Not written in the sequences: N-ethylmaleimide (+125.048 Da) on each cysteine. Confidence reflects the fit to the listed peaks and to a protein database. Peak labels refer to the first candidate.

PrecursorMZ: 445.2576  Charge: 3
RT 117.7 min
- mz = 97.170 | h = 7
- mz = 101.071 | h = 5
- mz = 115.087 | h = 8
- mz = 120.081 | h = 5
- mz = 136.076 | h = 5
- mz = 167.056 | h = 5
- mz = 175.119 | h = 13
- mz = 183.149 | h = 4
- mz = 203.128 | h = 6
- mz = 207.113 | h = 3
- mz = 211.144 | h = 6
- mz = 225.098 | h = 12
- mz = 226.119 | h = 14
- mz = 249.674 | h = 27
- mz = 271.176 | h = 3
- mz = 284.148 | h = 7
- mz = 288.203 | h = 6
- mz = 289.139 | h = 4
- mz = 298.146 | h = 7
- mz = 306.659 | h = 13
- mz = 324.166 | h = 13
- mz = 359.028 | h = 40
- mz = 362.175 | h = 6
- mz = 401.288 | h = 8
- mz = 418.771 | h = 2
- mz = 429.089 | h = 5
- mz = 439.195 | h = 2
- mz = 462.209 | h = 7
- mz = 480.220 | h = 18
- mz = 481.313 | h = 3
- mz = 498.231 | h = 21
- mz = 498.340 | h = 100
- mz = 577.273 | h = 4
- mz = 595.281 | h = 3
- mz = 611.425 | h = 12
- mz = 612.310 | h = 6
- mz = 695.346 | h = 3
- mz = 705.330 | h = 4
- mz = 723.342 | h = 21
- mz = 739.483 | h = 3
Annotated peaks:
- 101.071: immonium Q
- 175.119: y1
- 183.149: internal LP-CO
- 211.144: internal LP
- 225.098: b2
- 226.119: internal PQ
- 249.674: y4²⁺
- 271.176: y2-NH3
- 288.203: y2
- 289.139: b6-H2O²⁺
- 298.146: b6²⁺
- 324.166: b3
- 362.175: b7²⁺
- 401.288: y3
- 418.771: y7²⁺
- 480.220: b5-H2O
- 481.313: y4-NH3
- 498.231: b5
- 498.340: y4
- 577.273: b6-H2O
- 595.281: b6
- 611.425: y5
- 695.346: a7
- 705.330: b7-H2O
- 723.342: b7
- 739.483: y6
Leading candidate: SHVSSPQLPLLR (99%)
Modified residues: none
Formula: C59H100N18O17
Calculated mass: 1332.7514 Da
Explained intensity: 73%
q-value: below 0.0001
Organism: Drosophila melanogaster
Precursor neutral mass: 1332.751 Da
Order not shown by the fragments: S1-H2

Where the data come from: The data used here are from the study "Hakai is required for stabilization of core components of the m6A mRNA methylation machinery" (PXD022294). The sample derives from Drosophila melanogaster. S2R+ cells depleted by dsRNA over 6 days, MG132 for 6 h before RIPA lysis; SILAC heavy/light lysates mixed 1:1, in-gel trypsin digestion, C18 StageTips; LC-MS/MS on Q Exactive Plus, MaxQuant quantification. Sample conditions: strain: S2R+; material: cells; genotype: control knockdown (lacZ dsRNA). For digestion, trypsin was used. Which instrument and fragmentation? Q Exactive Plus and HCD.